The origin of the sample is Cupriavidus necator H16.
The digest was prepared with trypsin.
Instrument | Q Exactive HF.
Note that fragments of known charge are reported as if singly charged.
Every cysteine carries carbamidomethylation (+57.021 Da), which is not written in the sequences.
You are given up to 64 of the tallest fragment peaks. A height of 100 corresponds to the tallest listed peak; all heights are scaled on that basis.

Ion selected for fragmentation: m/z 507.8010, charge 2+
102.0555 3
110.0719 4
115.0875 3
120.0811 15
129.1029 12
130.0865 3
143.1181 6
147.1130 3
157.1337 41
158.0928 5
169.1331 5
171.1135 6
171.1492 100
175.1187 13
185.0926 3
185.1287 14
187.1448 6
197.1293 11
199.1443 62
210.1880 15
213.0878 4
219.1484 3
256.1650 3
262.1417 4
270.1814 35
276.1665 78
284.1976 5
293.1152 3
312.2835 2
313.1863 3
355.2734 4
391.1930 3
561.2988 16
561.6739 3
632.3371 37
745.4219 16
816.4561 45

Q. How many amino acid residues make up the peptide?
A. The peptide has 10 residues.

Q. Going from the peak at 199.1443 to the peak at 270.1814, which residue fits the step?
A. Gap 71.0371: alanine (A), residue mass 71.0371.

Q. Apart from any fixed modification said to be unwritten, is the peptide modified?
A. No, there is none to report.

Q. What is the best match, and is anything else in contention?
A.
  VVAIAGIDTR [confident, 99%]

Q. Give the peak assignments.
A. 171.1492 a2; 276.1665 y2; 199.1443 b2; 816.4561 y8; 157.1337 int(AI-CO); 632.3371 y6; 270.1814 b3; 561.2988 y5; 745.4219 y7; 185.1287 int(AI); 175.1187 y1; 171.1135 int(VA); 143.1181 int(VA-CO); 158.0928 y1-NH3; 284.1976 int(VAI); 313.1863 int(AIAG); 391.1930 y3; 256.1650 int(AIA)

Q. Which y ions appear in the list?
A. y1, y2, y3, y5, y6, y7 and y8.